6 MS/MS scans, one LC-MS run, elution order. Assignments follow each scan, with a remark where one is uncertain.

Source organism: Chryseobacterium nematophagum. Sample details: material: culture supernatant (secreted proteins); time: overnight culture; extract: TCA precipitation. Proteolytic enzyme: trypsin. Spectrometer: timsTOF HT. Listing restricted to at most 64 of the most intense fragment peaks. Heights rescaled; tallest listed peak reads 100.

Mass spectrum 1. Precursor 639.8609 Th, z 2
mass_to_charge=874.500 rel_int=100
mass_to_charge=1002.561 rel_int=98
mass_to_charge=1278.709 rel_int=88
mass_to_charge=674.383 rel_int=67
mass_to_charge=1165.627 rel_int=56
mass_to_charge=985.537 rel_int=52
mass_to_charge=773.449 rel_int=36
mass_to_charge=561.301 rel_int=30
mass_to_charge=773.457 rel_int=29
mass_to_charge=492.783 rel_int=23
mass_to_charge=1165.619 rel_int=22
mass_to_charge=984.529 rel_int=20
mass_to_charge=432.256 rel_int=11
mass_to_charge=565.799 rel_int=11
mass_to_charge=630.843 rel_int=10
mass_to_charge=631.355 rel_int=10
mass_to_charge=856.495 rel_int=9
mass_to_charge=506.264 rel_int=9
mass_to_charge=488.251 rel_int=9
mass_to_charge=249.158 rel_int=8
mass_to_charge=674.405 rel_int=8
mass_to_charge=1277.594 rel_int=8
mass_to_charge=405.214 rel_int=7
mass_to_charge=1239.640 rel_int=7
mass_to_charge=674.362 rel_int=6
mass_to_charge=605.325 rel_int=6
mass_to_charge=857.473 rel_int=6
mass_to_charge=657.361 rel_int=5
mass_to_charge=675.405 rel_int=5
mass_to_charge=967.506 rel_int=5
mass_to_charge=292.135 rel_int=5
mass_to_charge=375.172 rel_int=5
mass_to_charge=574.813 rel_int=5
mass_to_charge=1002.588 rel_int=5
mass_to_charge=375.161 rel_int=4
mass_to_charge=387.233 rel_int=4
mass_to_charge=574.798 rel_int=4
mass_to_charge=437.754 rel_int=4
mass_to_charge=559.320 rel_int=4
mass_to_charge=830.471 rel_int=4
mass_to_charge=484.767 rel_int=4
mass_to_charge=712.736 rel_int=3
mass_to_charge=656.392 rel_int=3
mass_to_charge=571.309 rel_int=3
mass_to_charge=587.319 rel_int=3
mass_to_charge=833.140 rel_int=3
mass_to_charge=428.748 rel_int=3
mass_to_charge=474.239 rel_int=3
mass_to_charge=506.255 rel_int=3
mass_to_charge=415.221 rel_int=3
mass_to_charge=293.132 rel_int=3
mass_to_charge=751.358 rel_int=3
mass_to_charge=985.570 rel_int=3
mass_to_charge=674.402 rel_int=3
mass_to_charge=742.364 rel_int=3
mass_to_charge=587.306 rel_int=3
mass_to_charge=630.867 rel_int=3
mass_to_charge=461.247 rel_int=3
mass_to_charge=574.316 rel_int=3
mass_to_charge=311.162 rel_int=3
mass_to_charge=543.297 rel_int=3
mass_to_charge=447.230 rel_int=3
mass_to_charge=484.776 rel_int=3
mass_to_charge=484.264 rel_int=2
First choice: IYQTVIEKER
Reliability: confident, 99%
Annotation:
| m/z | ion |
|---|---|
| 249.158 | a2 |
| 387.233 | y6^2+ |
| 405.214 | b3 |
| 428.748 | y7-H2O^2+ |
| 432.256 | y3 |
| 437.754 | y7^2+ |
| 488.251 | b4-H2O |
| 492.783 | y8-H2O^2+ |
| 506.264 | b4 |
| 543.297 | y4-H2O |
| 561.301 | y4 |
| 574.316 | y9-H2O^2+ |
| 574.798 | y9-NH3^2+ |
| 587.319 | b5-H2O |
| 605.325 | b5 |
| 630.843 | precursor-H2O^2+ |
| 657.361 | y5-NH3 |
| 674.383 | y5 |
| 773.449 | y6 |
| 856.495 | y7-H2O |
| 857.473 | y7-NH3 |
| 874.500 | y7 |
| 985.537 | y8-NH3 |
| 1002.561 | y8 |
| 1165.619 | y9 |
| 1278.709 | precursor |

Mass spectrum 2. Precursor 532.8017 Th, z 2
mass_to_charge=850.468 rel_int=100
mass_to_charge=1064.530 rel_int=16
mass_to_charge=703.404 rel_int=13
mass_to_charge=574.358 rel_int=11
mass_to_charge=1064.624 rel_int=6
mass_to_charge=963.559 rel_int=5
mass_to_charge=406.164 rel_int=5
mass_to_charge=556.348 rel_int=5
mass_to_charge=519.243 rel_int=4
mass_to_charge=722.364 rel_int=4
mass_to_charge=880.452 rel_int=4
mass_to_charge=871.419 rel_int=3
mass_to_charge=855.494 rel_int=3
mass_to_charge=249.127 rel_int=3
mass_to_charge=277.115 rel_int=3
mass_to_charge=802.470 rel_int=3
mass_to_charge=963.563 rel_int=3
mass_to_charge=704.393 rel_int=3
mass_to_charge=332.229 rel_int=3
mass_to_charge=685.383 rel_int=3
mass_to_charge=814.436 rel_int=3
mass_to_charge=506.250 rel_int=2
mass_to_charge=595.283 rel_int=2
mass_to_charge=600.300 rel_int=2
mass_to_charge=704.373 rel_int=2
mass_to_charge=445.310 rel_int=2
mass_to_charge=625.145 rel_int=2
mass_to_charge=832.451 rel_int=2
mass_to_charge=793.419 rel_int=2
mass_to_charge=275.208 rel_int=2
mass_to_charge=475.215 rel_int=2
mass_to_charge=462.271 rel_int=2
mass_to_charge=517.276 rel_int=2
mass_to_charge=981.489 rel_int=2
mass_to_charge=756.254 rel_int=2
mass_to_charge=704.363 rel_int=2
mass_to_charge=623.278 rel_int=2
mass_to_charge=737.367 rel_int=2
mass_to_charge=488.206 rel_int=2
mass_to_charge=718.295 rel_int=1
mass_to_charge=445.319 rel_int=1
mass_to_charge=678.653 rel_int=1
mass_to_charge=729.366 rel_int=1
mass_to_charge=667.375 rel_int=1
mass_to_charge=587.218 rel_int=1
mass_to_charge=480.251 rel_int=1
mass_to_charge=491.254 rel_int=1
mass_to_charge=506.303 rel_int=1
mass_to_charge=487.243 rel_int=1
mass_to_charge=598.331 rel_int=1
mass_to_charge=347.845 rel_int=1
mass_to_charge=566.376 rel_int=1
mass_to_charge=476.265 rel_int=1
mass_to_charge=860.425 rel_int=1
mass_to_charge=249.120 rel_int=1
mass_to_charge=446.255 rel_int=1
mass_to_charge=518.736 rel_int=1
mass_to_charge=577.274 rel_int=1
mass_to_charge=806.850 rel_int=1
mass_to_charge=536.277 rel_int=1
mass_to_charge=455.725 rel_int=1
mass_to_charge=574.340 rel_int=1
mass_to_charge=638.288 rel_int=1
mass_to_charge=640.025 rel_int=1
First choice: TLFEELGKK
Reliability: possible, 50%
Competing matches: TIFEELGKK - possible, 50%
Annotation, assuming the first:
| m/z | ion |
|---|---|
| 275.208 | y2 |
| 332.229 | y3 |
| 406.164 | int. FEE |
| 445.310 | y4 |
| 491.254 | b4 |
| 519.243 | int. LFEE |
| 556.348 | y5-H2O |
| 574.358 | y5 |
| 685.383 | y6-H2O |
| 703.404 | y6 |
| 832.451 | y7-H2O |
| 850.468 | y7 |
| 963.559 | y8 |

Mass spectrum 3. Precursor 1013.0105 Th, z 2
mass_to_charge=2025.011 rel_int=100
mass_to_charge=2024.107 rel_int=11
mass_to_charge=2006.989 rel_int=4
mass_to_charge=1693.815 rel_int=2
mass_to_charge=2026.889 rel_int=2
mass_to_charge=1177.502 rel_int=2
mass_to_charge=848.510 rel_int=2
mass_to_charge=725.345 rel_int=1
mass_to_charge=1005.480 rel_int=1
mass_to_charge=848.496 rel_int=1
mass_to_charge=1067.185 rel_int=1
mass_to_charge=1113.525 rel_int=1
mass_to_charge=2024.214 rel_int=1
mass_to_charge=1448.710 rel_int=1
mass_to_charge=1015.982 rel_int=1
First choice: LSGNILHLHAEDTEYANK
Reliability: possible, 60%
Annotation:
| m/z | ion |
|---|---|
| 725.345 | y6 |
| 848.496 | b8 |
| 1177.502 | y10 |
| 1693.815 | b15 |
| 2025.011 | precursor |

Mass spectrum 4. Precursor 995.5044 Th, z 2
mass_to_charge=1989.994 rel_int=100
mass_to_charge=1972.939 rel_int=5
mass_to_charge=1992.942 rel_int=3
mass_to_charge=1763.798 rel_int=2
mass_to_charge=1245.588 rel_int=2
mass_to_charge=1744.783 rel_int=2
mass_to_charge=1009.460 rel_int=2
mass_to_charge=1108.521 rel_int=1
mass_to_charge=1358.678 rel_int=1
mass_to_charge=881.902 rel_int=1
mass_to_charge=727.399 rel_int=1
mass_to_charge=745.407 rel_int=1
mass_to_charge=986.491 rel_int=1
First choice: ATGTTSILHVDQDEYIAR
Reliability: possible, 60%
Annotation:
| m/z | ion |
|---|---|
| 727.399 | b8-H2O |
| 745.407 | b8 |
| 986.491 | precursor-H2O^2+ |
| 1009.460 | y8 |
| 1108.521 | y9 |
| 1245.588 | y10 |
| 1358.678 | y11 |
| 1989.994 | precursor |

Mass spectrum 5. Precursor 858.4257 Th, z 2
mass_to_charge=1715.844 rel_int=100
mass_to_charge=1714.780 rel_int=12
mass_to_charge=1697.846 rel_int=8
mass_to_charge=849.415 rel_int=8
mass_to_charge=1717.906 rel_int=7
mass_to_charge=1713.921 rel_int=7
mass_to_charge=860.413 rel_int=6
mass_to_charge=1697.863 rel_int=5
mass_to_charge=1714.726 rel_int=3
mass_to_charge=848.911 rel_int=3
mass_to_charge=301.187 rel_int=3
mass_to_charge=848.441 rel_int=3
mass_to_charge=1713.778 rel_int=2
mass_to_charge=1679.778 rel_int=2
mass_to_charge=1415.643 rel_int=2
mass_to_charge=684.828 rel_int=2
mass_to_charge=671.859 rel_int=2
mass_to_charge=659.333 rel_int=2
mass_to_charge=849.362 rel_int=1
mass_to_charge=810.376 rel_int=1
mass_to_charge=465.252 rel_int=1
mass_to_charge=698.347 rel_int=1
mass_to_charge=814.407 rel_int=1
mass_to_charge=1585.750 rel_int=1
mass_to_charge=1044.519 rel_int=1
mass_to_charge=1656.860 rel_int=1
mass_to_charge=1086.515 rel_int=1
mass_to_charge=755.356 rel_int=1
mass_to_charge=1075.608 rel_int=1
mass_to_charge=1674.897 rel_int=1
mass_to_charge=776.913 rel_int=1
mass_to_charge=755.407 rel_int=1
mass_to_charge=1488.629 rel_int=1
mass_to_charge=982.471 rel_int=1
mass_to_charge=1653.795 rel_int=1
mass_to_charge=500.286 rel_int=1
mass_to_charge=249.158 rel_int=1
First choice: KSGNLGDAAGFSFYPGK
Reliability: probable, 90%
Annotation:
| m/z | ion |
|---|---|
| 301.187 | y3 |
| 500.286 | b5 |
| 698.347 | y6 |
| 814.407 | b9 |
| 849.415 | precursor-H2O^2+ |
| 1044.519 | y10 |
| 1415.643 | b14 |
| 1715.844 | precursor |

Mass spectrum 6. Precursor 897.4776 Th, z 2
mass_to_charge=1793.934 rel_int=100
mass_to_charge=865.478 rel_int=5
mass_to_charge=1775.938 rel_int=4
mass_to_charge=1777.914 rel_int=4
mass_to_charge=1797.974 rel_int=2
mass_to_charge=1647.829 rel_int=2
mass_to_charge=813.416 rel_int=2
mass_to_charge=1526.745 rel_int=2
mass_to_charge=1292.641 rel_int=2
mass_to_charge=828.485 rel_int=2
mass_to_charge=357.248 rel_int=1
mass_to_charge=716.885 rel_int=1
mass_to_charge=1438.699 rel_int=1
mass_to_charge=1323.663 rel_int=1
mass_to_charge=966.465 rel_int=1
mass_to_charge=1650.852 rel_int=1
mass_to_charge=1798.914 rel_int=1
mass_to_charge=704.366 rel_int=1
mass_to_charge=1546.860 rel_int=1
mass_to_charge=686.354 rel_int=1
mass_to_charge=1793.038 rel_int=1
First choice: M(+15.99)TLDKVFDKVEDPIK
Reliability: probable, 90%
Annotation:
| m/z | ion |
|---|---|
| 357.248 | y3 |
| 686.354 | b6-H2O |
| 704.366 | b6 |
| 716.885 | y12^2+ |
| 828.485 | y7 |
| 865.478 | precursor-CH4SO^2+ |
| 966.465 | b8 |
| 1647.829 | b14 |
| 1793.934 | precursor |